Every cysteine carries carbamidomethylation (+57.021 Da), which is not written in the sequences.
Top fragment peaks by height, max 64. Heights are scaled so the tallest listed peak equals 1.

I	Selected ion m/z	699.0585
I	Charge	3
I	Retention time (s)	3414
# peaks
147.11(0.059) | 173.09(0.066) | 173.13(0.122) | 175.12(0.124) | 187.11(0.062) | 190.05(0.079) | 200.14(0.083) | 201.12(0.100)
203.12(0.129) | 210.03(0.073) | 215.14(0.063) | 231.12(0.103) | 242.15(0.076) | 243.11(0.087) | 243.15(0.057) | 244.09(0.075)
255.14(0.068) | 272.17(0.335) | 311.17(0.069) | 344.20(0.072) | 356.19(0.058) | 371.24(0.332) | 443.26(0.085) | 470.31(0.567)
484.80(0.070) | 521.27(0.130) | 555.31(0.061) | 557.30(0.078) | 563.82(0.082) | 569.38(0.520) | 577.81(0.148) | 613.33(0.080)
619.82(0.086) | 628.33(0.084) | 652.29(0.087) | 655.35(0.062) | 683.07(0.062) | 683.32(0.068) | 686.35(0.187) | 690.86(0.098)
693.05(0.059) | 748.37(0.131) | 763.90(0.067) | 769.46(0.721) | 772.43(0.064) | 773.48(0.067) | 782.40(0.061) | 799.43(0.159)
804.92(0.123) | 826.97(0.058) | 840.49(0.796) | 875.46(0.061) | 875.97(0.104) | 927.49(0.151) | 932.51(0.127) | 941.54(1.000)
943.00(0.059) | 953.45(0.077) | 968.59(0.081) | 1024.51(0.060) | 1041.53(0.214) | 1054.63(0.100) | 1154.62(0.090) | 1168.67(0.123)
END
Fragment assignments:
ion	m/z
internal-TA	173.09
internal-TV-CO	173.13
y1	175.12
internal-TV	201.12
internal-LT	215.14
internal-LQ	242.15
internal-QN	243.11
b3	243.15
internal-NE	244.09
y2-NH3	255.14
y2	272.17
b4	344.20
internal-LQN	356.19
y3	371.24
b5	443.26
y4	470.31
b10 2+	521.27
b6	557.30
y5	569.38
b11 2+	577.81
b12-NH3 2+	619.82
b12 2+	628.33
b7	686.35
b14-NH3 2+	690.86
parent-H2O 3+	693.05
b15 2+	763.90
y7	769.46
b8-NH3	782.40
b8	799.43
b16-NH3 2+	804.92
y8	840.49
b9	927.49
y9	941.54
b10-NH3	1024.51
b10	1041.53
y10	1054.63
b11	1154.62
y11	1168.67
Call: GGKTVNELQNLTAAEVVVPR
Confidence: almost certain
Also possible: none found
Modifications: none; Calculated mass: 2094.1433 Da; Precursor error: +4.9 ppm; Cleavages seen: 16 of 19; Taxon: Homo sapiens; Observed mass: 2094.154 Da; Residues whose order the peaks leave open: G1-K3, A14-E15

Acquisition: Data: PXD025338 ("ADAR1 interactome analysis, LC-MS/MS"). The sample originates from Homo sapiens. The digesting enzyme was trypsin. Tandem mass spectra were obtained on Q Exactive by means of HCD fragmentation.